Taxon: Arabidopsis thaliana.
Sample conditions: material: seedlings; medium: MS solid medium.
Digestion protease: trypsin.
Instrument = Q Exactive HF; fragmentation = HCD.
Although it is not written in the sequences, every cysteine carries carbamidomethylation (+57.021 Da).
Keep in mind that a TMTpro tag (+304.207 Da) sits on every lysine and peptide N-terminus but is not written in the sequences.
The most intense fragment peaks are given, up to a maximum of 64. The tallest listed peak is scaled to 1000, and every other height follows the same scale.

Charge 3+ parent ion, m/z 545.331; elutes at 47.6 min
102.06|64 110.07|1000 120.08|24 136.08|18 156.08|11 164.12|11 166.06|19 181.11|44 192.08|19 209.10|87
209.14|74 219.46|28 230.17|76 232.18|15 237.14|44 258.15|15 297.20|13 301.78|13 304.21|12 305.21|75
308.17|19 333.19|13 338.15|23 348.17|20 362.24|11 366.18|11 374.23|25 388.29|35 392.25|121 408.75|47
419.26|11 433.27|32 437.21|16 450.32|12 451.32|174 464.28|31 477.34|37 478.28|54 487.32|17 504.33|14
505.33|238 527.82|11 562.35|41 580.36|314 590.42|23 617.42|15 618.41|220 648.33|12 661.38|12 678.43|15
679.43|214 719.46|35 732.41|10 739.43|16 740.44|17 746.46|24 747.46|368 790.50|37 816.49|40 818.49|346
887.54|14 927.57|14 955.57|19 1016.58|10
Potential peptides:
1. SLIEAHVEK	99%
Modified residues: only the fixed ones; Chemical formula: C61[13C]14H126N14[15N]4O21; Theoretical neutral mass: 1632.9696 Da; Explained intensity: 86%; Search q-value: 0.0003; Observed mass: 1632.971 Da; Residues the ladder does not order: none
Marked peaks: imm. H at 110.07, b4+ at 747.46, b5+ at 818.49, y2+ at 580.36, b2+ at 505.33, b3+ at 618.41, y3+ at 679.43, y1+ at 451.32, b1+ at 392.25, internal-AH at 209.10, tag ion at 305.21, internal-HV-CO at 209.14, imm. E at 102.06, b6++ at 478.28, y4++ at 408.75, internal-HV at 237.14, internal-AH-CO at 181.11, y2-H2O+ at 562.35, y4+ at 816.49, a5+ at 790.50, a2+ at 477.34, a4+ at 719.46, a3+ at 590.42, internal-EAH at 338.15, internal-HVE-H2O at 348.17, internal-AHV at 308.17, b2-H2O+ at 487.32, internal-EAHV at 437.21, internal-HVE at 366.18, b7++ at 527.82, y6+ at 1016.58